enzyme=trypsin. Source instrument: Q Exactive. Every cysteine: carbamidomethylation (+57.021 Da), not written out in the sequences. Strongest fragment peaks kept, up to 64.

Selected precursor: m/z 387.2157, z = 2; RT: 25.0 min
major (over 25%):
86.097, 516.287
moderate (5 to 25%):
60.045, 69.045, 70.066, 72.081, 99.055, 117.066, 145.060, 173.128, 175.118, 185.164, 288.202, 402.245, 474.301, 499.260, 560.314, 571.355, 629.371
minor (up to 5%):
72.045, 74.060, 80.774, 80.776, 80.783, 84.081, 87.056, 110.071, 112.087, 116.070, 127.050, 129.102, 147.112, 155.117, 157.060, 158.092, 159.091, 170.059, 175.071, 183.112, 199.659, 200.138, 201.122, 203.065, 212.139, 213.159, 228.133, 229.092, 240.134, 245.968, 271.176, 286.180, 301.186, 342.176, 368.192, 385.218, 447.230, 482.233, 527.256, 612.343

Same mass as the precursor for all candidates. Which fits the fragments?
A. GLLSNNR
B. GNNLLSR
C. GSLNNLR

The peptide is GSLNNLR (C). b and y ions matched to peaks: 1 for A, 1 for B and 6 for C.

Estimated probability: 0.99
Assignments: 60.045 (immonium S); 86.097 (immonium L/I); 87.056 (immonium N); 112.087 (immonium R-NH3); 117.066 (a2); 127.050 (b2-H2O); 145.060 (b2); 158.092 (y1-NH3); 173.128 (int. SL-CO); 175.118 (y1); 183.112 (int. SL-H2O); 200.138 (int. LN-CO); 201.122 (int. SL); 228.133 (int. LN); 229.092 (int. NN); 240.134 (b3-H2O); 271.176 (y2-NH3); 288.202 (y2); 342.176 (int. LNN); 385.218 (y3-NH3); 402.245 (y3); 499.260 (y4-NH3); 516.287 (y4); 612.343 (y5-NH3); 629.371 (y5)